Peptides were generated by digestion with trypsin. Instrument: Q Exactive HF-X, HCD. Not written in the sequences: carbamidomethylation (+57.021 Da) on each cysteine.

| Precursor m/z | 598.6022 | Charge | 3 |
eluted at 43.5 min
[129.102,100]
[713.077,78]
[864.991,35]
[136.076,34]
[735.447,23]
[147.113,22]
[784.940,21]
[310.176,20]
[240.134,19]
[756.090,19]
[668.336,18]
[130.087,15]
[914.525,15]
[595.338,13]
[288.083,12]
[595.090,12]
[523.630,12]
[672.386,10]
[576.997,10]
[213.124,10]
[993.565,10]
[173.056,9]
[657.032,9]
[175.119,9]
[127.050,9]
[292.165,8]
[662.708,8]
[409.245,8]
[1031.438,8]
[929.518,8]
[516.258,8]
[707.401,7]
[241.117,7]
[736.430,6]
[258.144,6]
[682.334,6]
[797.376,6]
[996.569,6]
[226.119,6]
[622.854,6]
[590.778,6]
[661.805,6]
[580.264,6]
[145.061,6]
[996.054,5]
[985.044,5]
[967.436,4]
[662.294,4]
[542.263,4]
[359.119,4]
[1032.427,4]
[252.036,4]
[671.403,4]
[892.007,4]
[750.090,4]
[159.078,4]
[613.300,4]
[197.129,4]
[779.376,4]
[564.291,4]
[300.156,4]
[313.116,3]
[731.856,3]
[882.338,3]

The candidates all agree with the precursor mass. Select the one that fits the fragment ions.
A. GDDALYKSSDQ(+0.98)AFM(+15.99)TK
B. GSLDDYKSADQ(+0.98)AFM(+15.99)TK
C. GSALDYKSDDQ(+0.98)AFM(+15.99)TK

A fits best.

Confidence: probable, 95%
Ions assigned:
y1 147.113
y4 542.263
y5 613.300
y9 1031.438
y10^2 580.264
y11^2 661.805
b2 173.056
b3 288.083
b4 359.119
y1-H2O 129.102
y1-NH3 130.087
y9-CH4SO 967.436
a2 145.061
imm. Y 136.076